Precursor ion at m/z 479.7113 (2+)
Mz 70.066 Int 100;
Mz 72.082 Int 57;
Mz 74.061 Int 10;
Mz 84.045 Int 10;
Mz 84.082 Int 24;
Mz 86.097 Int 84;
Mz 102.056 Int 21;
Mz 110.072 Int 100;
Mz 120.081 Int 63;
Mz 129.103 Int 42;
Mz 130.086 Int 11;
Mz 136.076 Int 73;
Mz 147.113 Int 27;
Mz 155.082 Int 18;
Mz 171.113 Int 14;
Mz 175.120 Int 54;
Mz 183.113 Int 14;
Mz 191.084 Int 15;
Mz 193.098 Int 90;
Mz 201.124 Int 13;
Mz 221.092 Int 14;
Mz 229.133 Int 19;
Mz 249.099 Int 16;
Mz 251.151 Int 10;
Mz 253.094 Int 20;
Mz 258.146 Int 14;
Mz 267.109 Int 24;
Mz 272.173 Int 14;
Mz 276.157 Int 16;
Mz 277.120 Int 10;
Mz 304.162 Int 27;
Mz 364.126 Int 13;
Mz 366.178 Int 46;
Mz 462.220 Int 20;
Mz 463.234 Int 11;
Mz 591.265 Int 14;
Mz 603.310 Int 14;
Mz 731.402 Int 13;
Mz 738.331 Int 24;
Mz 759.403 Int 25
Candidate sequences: {"GYFEADEK": "99%"}
PTMs: none; Chemical formula: C43H59N9O16; Theoretical neutral mass: 957.4080 Da; Error: +0.1 ppm; Intensity explained: 38%; Source protein: Valine--tRNA ligase (valS, A0ABY3Z8G7); Residues: 42-49; Protein's organism: Streptomyces rimosus; Measured neutral mass: 957.408 Da
Fragment annotation: y1 +K at 147.113, y2 +E at 276.157, y4 +AD at 462.220, y5 +E at 591.265, y6 +F at 738.331, b2 +GY at 221.092, y1-H2O at 129.103, y1-NH3 at 130.086, y2-H2O at 258.146, a2 at 193.098, imm E-H2O at 84.045, imm K-NH3 at 84.082, imm E at 102.056, imm F at 120.081, imm Y at 136.076

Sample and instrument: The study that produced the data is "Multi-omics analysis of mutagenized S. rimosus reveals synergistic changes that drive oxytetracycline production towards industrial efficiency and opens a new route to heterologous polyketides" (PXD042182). Species sampled: Streptomyces rimosus subsp. rimosus. Experimental condition: material: cells. Digest: trypsin. The data come from Q Exactive HF. Where isotope peaks gave a fragment's charge, it was converted to its singly charged m/z.